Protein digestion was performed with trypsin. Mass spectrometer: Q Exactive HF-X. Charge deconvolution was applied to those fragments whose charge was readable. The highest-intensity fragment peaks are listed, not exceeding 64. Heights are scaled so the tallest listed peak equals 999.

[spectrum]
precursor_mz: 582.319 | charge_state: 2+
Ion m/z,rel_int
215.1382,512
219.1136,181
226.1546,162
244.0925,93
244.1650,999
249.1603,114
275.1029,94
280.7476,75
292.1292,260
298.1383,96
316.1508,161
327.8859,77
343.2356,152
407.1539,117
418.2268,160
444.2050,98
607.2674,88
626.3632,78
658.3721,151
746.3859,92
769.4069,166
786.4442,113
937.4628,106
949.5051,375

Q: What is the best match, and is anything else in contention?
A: TLYQDSIVPK 0.99

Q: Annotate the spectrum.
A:
- y2, 244.1650
- b2, 215.1382
- y8, 949.5051
- int(YQ), 292.1292
- y7-NH3, 769.4069
- y2-H2O, 226.1546
- int(DSI), 316.1508
- y3, 343.2356
- y6, 658.3721
- int(YQD), 407.1539
- y7, 786.4442
- int(DSI-H2O), 298.1383
- int(QD), 244.0925

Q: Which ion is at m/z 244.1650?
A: It is y2 at m/z 244.1650: the last 2 residues (PK), charge 1+.

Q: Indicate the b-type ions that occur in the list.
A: b2.

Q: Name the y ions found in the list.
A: y2, y3, y6, y7 and y8.